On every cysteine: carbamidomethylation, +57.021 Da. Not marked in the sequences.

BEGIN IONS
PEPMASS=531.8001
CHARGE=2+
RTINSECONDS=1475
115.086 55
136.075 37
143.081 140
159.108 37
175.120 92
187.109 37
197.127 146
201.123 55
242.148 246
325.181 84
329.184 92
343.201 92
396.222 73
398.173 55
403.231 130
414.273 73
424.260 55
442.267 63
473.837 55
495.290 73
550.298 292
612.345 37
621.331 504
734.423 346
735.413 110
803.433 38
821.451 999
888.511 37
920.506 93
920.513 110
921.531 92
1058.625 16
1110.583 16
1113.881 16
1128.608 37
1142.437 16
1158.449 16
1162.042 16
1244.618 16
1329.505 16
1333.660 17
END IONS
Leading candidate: AAVSLAFIDR (near certain)
Elemental formula: C48H79N13O14
Calculated mass: 1061.5869 Da
Error: -1.2 ppm
Matched intensity: 75%
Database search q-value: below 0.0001
Observed mass: 1061.586 Da
Stretches of unproven order: I8-D9
Matched peaks: [(175.120, "y1"), (403.231, "y3"), (550.298, "y4"), (621.331, "y5"), (734.423, "y6"), (821.451, "y7"), (920.513, "y8"), (143.081, "b2"), (242.148, "b3"), (329.184, "b4"), (442.267, "b5"), (803.433, "y7-H2O"), (424.260, "b5-H2O"), (495.290, "b6-H2O"), (115.086, "a2"), (414.273, "a5"), (187.109, "internal VS"), (201.123, "internal SL")]

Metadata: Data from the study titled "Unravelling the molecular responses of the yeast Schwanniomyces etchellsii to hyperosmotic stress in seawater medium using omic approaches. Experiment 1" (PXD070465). Cells lysed, protein cleaned on 1D SDS-PAGE gel, trypsin digestion; nanoLC C18, 45 min gradient, TripleTOF 6600plus in SWATH mode, spectral library from gel slices. Protease: trypsin. These spectra were measured on TripleTOF 6600+.